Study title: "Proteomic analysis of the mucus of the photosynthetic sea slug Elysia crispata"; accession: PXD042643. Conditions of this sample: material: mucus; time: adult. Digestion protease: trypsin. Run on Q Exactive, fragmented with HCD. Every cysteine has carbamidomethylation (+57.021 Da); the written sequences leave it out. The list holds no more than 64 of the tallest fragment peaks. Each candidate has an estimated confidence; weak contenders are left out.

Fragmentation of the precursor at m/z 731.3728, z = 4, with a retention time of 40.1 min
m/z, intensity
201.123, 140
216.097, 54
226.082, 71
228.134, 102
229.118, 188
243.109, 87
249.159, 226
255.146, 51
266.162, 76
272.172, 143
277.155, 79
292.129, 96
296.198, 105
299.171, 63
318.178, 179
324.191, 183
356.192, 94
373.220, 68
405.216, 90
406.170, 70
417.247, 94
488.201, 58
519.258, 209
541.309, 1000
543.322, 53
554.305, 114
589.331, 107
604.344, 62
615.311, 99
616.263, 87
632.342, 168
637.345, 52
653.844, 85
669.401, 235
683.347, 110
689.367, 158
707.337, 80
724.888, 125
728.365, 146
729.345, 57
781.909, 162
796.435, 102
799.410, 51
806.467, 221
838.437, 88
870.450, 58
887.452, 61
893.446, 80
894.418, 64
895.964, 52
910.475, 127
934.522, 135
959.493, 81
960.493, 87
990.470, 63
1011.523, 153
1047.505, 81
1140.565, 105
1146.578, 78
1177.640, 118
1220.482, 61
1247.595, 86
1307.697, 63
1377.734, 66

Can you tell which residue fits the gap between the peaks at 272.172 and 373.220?
The difference is 101.048, which corresponds to threonine (T), residue mass 101.048.

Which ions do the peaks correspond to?
541.31 y5; 669.40 y6; 249.16 a2; 806.47 y7; 519.26 b4; 229.12 int(LD); 632.34 b5; 781.91 y15(2+); 689.37 y13(2+); 272.17 y2; 201.12 int(SL); 934.52 y8; 724.89 y14(2+); 1177.64 y11; 683.35 y20(3+); 589.33 y11(2+); 228.13 int(NI); 615.31 b5-17; 292.13 int(YQ); 356.19 y3-17; 405.22 b3; 838.44 y16(2+); 243.11 int(QN); 1247.60 b11; 653.84 y12(2+); 277.16 b2; 266.16 int(HK); 406.17 int(YQN); 373.22 y3; 1377.73 y13; 299.17 int(LNA); 604.34 a5; 887.45 y17-17(2+); 895.96 y17(2+); 255.15 y2-17

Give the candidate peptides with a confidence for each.
IYQNIQDGSLDLNAAESGVQHKPATPR 99%

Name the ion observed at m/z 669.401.
The peak at m/z 669.401 belongs to y6, i.e. the last 6 residues (KPATPR), charge 1+.

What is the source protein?
Ras-related protein Rab-14 (RRG08_041868, A0AAE1CQN5), residues 172 to 198.

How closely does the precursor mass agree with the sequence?
Referenced to the computed m/z of 731.3731, the error is -0.4 ppm.

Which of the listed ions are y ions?
y2, y3, y5, y6, y7, y8, y11, y12, y13, y14, y15, y16, y17 and y20.